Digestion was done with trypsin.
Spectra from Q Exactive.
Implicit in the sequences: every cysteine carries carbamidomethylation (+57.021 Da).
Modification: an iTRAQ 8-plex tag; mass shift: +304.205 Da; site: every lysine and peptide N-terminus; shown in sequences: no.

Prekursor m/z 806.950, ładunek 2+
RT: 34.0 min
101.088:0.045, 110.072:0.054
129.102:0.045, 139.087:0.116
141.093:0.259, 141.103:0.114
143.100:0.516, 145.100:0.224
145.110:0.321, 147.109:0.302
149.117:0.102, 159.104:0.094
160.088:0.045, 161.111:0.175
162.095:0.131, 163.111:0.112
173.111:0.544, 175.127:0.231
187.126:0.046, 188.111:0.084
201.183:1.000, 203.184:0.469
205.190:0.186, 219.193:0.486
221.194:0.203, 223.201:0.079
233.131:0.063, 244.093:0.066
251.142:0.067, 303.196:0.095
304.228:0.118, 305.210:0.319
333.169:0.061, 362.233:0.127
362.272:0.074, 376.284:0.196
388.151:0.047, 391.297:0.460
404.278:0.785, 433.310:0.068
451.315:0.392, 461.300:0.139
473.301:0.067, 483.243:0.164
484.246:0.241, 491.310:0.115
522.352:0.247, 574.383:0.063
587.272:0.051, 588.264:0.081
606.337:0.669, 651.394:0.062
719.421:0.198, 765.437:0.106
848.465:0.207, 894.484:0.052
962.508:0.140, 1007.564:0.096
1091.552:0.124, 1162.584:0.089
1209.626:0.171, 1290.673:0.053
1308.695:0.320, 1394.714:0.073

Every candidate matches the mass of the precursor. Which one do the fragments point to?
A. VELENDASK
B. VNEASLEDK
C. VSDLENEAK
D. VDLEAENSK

Answer: C

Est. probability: 0.99
Marked peaks:
y1	451.315
y2	522.352
y3	651.394
y4	765.437
y5	894.484
y6	1007.564
y8	1209.626
b1	404.278
b2	491.310
b3	606.337
b4	719.421
b5	848.465
b6	962.508
b7	1091.552
b8	1162.584
b2-H2O	473.301
a1	376.284
whole tag	305.210